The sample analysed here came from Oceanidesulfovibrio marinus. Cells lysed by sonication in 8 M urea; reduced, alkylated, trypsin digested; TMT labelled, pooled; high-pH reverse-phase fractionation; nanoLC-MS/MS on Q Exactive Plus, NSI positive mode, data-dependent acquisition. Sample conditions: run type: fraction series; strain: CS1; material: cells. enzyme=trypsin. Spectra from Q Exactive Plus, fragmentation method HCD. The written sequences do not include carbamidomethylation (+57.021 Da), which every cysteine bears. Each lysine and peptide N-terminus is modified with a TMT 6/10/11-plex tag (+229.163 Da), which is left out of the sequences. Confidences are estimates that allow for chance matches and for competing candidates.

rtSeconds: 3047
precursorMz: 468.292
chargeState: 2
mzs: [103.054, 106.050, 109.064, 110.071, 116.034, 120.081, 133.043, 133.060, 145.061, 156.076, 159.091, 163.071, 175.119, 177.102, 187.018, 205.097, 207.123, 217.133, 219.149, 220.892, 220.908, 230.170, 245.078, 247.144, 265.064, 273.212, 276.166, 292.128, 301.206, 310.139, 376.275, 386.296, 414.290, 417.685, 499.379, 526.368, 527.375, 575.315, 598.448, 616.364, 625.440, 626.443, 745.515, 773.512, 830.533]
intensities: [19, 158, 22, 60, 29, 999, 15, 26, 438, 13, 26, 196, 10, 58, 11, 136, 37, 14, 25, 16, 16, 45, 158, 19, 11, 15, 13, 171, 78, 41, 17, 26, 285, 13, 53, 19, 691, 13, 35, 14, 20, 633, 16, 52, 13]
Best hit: ALIVFGS
Confidence in the match: firm, 99%
Alternative assignments: -
Elemental formula: C42[13C]4H75N8[15N]O11 | Theoretical neutral mass: 934.5691 Da | Bond coverage: 6 of 6 | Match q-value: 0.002 | From protein: Flavodoxin (DQK91_10335, A0A6P1ZH82) | Protein positions: 4-10 | Organism: Oceanidesulfovibrio marinus | Specificity: one end was not made by the enzyme | Order taken from the database: none
Ions assigned: 106.05 (y(1)+), 120.08 (F immonium), 145.06 (y(2)-H2O+), 163.07 (y(2)+), 177.10 (int FG-CO), 205.10 (int FG), 219.15 (int VF-CO), 230.17 (cleaved tag), 247.14 (int VF), 273.21 (a(1)+), 292.13 (y(3)-H2O+), 301.21 (b(1)+), 310.14 (y(3)+), 386.30 (a(2)+), 414.29 (b(2)+), 499.38 (a(3)+), 527.38 (b(3)+), 598.45 (a(4)+), 626.44 (b(4)+), 745.52 (a(5)+), 773.51 (b(5)+), 830.53 (b(6)+)